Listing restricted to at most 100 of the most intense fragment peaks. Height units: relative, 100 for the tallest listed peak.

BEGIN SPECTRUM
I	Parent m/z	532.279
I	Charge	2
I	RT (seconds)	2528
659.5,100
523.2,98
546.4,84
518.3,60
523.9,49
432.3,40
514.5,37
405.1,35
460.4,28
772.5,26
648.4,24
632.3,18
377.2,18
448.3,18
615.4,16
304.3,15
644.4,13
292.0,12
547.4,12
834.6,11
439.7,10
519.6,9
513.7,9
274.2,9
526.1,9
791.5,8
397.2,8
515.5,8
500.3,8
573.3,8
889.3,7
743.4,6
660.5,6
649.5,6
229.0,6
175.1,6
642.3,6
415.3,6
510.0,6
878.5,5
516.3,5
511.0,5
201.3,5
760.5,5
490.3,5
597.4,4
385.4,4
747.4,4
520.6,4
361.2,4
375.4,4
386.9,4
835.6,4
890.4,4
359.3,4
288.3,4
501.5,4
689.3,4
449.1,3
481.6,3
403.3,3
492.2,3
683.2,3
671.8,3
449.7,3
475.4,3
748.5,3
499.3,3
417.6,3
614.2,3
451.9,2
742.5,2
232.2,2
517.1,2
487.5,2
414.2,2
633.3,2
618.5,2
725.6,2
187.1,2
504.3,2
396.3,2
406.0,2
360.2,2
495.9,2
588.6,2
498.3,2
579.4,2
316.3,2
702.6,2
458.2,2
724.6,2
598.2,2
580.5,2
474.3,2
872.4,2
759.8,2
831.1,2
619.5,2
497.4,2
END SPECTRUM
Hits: {"GSFIINGAER": 0.99}
Modified residues: none; Molecular formula: C46H74N14O15; Monoisotopic mass: 1062.5458 Da; Bonds covered: 7 of 9; Precursor neutral mass: 1062.543 Da
Marked peaks: 175.1 = y1; 304.3 = y2; 432.3 = y4; 546.4 = y5; 659.5 = y6; 772.5 = y7; 460.4 = y8++; 405.1 = b4; 518.3 = b5; 632.3 = b6; 760.5 = b8; 415.3 = y4-NH3; 274.2 = b3-H2O; 500.3 = b5-H2O; 615.4 = b6-NH3; 742.5 = b8-H2O; 743.4 = b8-NH3; 872.4 = b9-NH3; 523.2 = precursor-H2O++; 406.0 = b4 iso1; 547.4 = y5 iso1; 633.3 = b6 iso1; 660.5 = y6 iso1

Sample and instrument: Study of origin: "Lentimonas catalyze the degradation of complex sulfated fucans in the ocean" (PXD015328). Experimental condition: organism: Lentimonas sp; material: cells; extract: soluble proteins, in-gel tryptic digest. The digesting enzyme was trypsin. Measured on LTQ Orbitrap (CID). Fragments were measured at unit resolution, so match them within 0.5 m/z.